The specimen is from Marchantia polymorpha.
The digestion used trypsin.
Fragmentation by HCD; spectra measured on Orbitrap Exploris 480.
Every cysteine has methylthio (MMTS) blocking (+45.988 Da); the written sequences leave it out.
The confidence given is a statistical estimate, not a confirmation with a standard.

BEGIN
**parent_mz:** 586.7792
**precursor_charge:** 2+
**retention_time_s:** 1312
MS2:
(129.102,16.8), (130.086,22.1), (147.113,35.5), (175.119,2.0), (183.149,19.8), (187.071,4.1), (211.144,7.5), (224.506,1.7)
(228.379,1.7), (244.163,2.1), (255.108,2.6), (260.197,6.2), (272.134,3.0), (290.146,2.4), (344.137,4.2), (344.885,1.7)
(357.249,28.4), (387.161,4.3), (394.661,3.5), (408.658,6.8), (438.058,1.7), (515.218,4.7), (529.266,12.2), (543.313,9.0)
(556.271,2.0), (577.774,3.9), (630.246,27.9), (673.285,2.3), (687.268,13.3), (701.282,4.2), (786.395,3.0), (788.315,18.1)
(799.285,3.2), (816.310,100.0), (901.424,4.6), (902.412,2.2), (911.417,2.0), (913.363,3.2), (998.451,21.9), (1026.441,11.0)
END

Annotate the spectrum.
| m/z | ion |
|---|---|
| 147.11 | y1 |
| 260.20 | y2 |
| 357.25 | y3 |
| 543.31 | y5 |
| 786.40 | y8 |
| 901.42 | y9 |
| 529.27 | y10++ |
| 272.13 | b2 |
| 387.16 | b3 |
| 515.22 | b5 |
| 630.25 | b6 |
| 687.27 | b7 |
| 344.14 | b7++ |
| 816.31 | b8 |
| 408.66 | b8++ |
| 913.36 | b9 |
| 1026.44 | b10 |
| 129.10 | y1-H2O |
| 130.09 | y1-NH3 |
| 255.11 | b2-NH3 |
| 799.29 | b8-NH3 |
| 788.32 | a8 |
| 998.45 | a10 |
| 577.77 | precursor-H2O++ |
| 183.15 | internal PI-CO |
| 187.07 | internal AD |
| 211.14 | internal PI |

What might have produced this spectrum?
* DRDGADGEPIK, very high

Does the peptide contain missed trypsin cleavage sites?
The chain stayed uncut after R2, which makes 1.

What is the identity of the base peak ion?
mz=816.310; ion=b8; description=the first 8 residues (DRDGADGE), charge 1+

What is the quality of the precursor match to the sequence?
The calculated m/z equals 586.7807; accordingly, the error equals -2.6 ppm.